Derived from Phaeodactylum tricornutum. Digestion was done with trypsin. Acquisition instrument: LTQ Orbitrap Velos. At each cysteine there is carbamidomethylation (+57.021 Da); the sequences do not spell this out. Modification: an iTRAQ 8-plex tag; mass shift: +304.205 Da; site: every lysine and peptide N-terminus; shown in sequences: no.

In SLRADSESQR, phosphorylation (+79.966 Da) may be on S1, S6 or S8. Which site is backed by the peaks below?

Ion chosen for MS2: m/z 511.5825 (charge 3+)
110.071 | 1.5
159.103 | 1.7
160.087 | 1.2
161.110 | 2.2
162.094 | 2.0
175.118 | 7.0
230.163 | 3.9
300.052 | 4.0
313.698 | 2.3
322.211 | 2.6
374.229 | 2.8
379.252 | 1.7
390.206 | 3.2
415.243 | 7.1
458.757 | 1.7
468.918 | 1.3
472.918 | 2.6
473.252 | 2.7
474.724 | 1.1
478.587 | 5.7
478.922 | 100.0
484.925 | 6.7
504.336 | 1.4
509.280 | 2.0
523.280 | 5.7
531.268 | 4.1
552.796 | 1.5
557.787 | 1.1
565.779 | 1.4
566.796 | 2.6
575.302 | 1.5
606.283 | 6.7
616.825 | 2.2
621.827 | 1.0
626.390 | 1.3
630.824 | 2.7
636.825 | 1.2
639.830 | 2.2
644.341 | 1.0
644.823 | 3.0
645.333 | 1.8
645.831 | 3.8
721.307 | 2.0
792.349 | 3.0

Evidence: y9²⁺ at 531.268, y5 at 606.283 and y7 at 792.349. Fits S1. Does not fit S6. Evidence: y3 at 390.206, y9²⁺ at 531.268 and y5 at 606.283. Fits S1. Does not fit S8. The site turns out to be S1: S[+79.9663]LRADSESQR.

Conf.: 0.99
Peak labels: 478.922 precursor-H3PO4³⁺ | 415.243 b5-H3PO4²⁺ | 175.118 y1 | 606.283 y5 | 523.280 b7-H3PO4²⁺ | 531.268 y9²⁺ | 390.206 y3 | 792.349 y7 | 630.824 b9-H3PO4²⁺ | 322.211 b3-H3PO4²⁺ | 566.796 b8-H3PO4²⁺ | 721.307 y6 | 458.757 b6-H3PO4²⁺ | 474.724 y8²⁺